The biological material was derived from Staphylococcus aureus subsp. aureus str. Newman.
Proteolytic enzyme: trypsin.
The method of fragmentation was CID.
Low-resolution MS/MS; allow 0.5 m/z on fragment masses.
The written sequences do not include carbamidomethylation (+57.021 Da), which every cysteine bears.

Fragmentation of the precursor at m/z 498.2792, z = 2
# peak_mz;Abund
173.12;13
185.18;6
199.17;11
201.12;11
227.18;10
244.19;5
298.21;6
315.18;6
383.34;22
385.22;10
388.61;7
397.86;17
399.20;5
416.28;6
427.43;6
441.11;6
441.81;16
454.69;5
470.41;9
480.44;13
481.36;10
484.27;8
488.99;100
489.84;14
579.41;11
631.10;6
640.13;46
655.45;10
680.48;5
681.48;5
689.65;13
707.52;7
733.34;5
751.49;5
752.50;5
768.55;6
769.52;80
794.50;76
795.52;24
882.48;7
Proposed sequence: ILNNNEIR[Label:13C(6)15N(4)]
Certainty: firm
Error: +0.3 ppm | Bond coverage: 6 of 7 | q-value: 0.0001
Ion assignments: 185.18 is y1, 298.21 is y2, 427.43 is y3, 655.45 is y5, 769.52 is y6, 385.22 is y6²⁺, 882.48 is y7, 441.81 is y7²⁺, 227.18 is b2, 751.49 is y6-H2O, 680.48 is b6-H2O, 794.50 is b7-NH3, 199.17 is a2, 488.99 is prec-H2O²⁺, 795.52 is b7-NH3 13C